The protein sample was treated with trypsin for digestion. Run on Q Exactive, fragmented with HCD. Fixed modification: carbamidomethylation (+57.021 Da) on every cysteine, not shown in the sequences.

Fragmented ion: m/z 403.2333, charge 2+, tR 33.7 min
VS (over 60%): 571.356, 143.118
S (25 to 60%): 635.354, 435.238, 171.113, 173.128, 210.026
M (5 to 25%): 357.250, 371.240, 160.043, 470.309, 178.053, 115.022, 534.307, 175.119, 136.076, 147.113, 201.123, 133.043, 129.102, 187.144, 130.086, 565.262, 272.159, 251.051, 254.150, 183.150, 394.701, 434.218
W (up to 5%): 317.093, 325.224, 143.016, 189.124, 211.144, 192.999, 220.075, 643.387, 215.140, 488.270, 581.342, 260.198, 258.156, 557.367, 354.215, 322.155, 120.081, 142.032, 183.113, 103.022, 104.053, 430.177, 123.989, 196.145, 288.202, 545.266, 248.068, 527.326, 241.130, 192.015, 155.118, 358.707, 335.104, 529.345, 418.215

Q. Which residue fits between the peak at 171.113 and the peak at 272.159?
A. The step is 101.046; threonine (T) has residue mass 101.048 and matches it.

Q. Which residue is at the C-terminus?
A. Arginine, i.e. R.

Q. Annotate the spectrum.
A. 175.119 -> y1, 322.155 -> y2, 435.238 -> y3, 534.307 -> y4, 635.354 -> y5, 171.113 -> b2, 272.159 -> b3, 258.156 -> y2-CH4SO, 371.240 -> y3-CH4SO, 418.215 -> y3-NH3, 470.309 -> y4-CH4SO, 571.356 -> y5-CH4SO, 358.707 -> y6-H2O^2, 254.150 -> b3-H2O, 143.118 -> a2, 104.053 -> imm M

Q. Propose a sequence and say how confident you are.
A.
1) AVTVLM[Oxidation]R - almost certain

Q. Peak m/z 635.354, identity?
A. Ion: y5. m/z: 635.354. Corresponds to the last 5 residues (TVLMR), charge 1+.

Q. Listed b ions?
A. b2 and b3.